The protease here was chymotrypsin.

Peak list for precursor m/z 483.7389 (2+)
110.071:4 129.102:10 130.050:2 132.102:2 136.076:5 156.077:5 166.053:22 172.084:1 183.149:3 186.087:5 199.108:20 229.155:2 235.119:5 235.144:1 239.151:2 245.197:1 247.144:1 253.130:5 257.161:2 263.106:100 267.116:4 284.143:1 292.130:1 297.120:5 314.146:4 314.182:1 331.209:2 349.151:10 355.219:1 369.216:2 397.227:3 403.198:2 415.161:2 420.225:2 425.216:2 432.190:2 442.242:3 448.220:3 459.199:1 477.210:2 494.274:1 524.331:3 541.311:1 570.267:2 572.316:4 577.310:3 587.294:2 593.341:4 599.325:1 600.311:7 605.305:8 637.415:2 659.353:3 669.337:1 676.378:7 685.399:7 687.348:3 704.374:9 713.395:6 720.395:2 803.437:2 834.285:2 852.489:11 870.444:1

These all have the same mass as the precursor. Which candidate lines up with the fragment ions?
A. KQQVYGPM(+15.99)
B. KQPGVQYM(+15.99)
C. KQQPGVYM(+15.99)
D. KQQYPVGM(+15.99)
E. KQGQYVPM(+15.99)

Selected: E, KQGQYVPM(+15.99).

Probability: 0.99
Labelled peaks:
ion	m/z
immonium Y	136.076
y1	166.053
internal QG	186.087
y2-CH4SO	199.108
b2-H2O	239.151
b2	257.161
y2	263.106
internal QY	292.130
internal QGQ	314.146
b3	314.182
internal GQY	349.151
b4-NH3	425.216
b4	442.242
internal GQYV	448.220
internal QGQY	477.210
a5	577.310
b5-H2O	587.294
b5	605.305
a6	676.378
b6-NH3	687.348
b6	704.374